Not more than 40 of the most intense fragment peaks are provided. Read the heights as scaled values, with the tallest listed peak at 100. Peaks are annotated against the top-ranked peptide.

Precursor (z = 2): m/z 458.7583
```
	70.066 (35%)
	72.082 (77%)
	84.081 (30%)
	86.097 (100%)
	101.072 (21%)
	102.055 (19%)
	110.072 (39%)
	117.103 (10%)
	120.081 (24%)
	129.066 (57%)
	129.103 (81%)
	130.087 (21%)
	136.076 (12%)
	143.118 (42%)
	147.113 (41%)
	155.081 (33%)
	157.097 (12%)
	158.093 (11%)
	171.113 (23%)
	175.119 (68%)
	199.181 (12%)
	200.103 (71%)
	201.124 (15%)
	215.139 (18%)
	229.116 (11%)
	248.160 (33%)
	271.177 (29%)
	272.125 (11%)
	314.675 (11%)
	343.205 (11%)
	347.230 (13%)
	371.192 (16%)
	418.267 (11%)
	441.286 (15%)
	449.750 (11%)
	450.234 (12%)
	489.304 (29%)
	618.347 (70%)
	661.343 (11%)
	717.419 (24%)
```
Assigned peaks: 72.08 [imm. V]; 84.08 [imm. K-NH3]; 101.07 [a2+]; 102.06 [imm. E]; 129.07 [b2+]; 129.10 [y1-H2O+]; 130.09 [y1-NH3+]; 143.12 [internal AV-CO]; 147.11 [y1+]; 171.11 [internal AV]; 200.10 [b3+]; 201.12 [internal VT]; 248.16 [y2+]; 272.13 [internal EAA]; 347.23 [y3+]; 371.19 [internal AVEA]; 418.27 [y4+]; 449.75 [precursor-H2O++]; 489.30 [y5+]; 618.35 [y6+]; 717.42 [y7+]
Peptide candidates:
  AGAVEAAVTK - confident
Elemental formula: C39H69N11O14; Theoretical neutral mass: 915.5025 Da; Mass error: -0.5 ppm; Explained intensity: 60%; Backbone bonds with an ion: 8 of 9; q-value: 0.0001; Protein: SAM domain-containing protein (Esi_0002_0262, D7FQB1); Residues: 132-141; Taxon: Ectocarpus siliculosus; Observed mass: 915.502 Da; Order taken from the database: A1-G2

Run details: The sample was taken from Ectocarpus siliculosus. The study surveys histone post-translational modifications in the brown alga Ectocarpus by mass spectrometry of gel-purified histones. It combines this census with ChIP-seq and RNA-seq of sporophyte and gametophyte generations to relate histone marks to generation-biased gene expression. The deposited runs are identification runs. Conditions of this sample: strain: Ec32; material: histones from isolated nuclei; extract: acid-extracted histones, SDS-PAGE gel band, protease digest. Proteins were proteolysed with trypsin. MS2 spectra: HCD, acquired on Q Exactive HF-X.